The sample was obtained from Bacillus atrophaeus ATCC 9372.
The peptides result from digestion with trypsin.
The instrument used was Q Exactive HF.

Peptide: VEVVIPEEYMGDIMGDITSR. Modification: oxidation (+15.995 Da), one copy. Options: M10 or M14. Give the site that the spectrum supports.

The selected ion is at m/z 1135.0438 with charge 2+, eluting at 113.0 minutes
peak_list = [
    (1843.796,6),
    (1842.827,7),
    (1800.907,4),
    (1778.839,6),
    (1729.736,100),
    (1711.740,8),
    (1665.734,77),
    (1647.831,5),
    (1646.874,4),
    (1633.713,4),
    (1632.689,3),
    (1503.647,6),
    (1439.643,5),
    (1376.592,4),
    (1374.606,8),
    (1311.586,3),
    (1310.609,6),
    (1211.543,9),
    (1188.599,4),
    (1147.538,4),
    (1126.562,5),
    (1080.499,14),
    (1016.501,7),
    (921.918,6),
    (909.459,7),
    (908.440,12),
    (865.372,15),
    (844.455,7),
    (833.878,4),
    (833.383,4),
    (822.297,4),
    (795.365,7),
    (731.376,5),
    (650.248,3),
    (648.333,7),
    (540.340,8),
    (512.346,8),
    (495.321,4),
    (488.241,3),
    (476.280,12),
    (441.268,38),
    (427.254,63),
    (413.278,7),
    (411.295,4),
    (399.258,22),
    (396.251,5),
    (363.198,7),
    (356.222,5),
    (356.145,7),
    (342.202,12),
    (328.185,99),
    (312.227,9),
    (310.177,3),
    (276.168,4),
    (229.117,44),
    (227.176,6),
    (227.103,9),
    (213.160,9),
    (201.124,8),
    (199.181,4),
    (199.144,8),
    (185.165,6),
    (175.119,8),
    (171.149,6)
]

The modification sits at M14, so the peptide is VEVVIPEEYMGDIM[+15.9949]GDITSR. M14 fits y7 at 795.365, y8 at 908.440 and y10 at 1080.499; the alternative, M10, fails to.

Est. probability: 0.99
Fragment matches:
1729.736 → y15
328.185 → b3
1665.734 → y15-CH4SO
427.254 → b4
229.117 → b2
441.268 → internal-EVVI
399.258 → a4
865.372 → y15 2+
1080.499 → y10
908.440 → y8
476.280 → y4
312.227 → internal-VVI
1211.543 → y11
227.103 → internal-PE
213.160 → internal-VI
1374.606 → y12
1711.740 → y15-H2O
512.346 → a5
199.144 → internal-VV
540.340 → b5
175.119 → y1
201.124 → a2
1842.827 → y16
1016.501 → y10-CH4SO
648.333 → y6
795.365 → y7
356.145 → internal-PEE
363.198 → y3
844.455 → y8-CH4SO
185.165 → internal-VI-CO
1310.609 → y12-CH4SO
921.918 → y16 2+
171.149 → internal-VV-CO
1503.647 → y13
1439.643 → y13-CH4SO
1147.538 → y11-CH4SO
650.248 → internal-PEEYM
1632.689 → y14
310.177 → b3-H2O